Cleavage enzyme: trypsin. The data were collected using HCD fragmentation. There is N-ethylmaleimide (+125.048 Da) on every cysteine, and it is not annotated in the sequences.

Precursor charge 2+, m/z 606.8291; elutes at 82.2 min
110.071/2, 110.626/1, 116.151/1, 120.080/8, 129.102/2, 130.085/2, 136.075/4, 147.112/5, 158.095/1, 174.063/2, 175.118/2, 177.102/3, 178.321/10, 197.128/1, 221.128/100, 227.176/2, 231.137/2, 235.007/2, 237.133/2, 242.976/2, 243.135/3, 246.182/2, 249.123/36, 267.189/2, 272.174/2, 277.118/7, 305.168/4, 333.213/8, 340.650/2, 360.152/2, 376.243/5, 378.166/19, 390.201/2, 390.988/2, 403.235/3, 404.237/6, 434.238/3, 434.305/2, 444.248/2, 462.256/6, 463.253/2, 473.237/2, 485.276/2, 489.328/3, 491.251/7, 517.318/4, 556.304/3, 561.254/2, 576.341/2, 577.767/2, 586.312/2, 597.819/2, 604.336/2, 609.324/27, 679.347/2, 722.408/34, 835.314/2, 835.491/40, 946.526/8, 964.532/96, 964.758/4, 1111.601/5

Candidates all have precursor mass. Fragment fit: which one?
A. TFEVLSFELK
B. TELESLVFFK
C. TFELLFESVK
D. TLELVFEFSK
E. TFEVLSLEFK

Answer: C
Looking at matched b and y ions, we get 7 for A, 3 for B, 15 for C, 3 for D and 7 for E.

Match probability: 0.99
Labelled peaks:
y1 147.112
y2 246.182
y3 333.213
y4 462.256
y5 609.324
y5^2+ 305.168
y6 722.408
y7 835.491
y8 964.532
y9 1111.601
y9^2+ 556.304
b2 249.123
b3 378.166
b4 491.251
b5 604.336
y1-18 129.102
y1-17 130.085
y4-18 444.248
y8-18 946.526
b3-18 360.152
b4-18 473.237
a2 221.128
a4 463.253
a5 576.341
p-18^2+ 597.819
internal LL 227.176
internal EL 243.135
internal FE 277.118
internal FEL 390.201
immonium F 120.080